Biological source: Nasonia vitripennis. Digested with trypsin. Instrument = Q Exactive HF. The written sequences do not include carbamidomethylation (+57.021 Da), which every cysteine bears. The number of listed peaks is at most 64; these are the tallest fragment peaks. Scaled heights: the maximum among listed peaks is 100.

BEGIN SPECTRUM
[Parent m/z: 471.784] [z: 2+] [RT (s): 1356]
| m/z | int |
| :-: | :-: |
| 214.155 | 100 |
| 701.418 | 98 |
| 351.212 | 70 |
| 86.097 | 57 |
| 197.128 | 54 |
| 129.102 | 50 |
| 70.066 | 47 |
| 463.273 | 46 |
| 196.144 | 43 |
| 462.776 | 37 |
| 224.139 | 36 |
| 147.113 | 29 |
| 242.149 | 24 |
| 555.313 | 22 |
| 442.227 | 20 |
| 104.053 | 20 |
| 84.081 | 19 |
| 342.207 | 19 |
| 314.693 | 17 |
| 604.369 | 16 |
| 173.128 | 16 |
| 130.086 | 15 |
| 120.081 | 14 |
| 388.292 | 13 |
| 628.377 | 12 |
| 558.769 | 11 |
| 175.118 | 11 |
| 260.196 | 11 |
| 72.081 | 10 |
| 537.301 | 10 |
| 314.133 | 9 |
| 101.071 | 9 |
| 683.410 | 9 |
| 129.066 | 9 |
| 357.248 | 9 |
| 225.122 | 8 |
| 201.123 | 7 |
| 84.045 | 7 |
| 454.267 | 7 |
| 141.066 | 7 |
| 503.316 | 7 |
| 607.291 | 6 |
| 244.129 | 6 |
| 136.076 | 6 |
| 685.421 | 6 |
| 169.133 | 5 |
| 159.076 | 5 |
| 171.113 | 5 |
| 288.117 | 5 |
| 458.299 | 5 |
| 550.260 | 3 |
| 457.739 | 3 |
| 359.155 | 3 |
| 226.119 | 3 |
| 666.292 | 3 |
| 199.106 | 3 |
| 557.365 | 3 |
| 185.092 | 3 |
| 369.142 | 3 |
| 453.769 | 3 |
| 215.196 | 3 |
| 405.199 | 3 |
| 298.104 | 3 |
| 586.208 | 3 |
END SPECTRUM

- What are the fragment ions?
  147.113 y1 +K, 260.196 y2 +L, 388.292 y3 +K, 503.316 y4 +D, 604.369 y5 +T, 701.418 y6 +P, 351.212 y6++, 242.149 b2 +QL, 129.102 y1-H2O, 130.086 y1-NH3, 683.410 y6-H2O, 342.207 y6-H2O++, 224.139 b2-H2O, 225.122 b2-NH3, 101.071 a1, 214.155 a2, 462.776 prec-H2O++, 463.273 prec-NH3++, 171.113 int. PT-CO, 199.106 int. PT, 244.129 int. DK, 314.133 int. PTD, 442.227 int. PTDK, 555.313 int. PTDKL, 70.066 imm P, 84.045 imm Q-NH3, 84.081 imm K-NH3, 86.097 imm L/I

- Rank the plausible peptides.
  QLPTDKLK (prob. 99%)

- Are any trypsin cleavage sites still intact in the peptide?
  The enzyme failed to cut after K6, giving a count of 1.

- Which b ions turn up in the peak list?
  b2.

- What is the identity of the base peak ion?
  m/z 214.155 is a2: the first 2 residues (QL), charge 1+, minus CO.

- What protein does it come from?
  60S ribosomal protein L18a (100122657, A0A7M7LJW8), residues 16 to 23.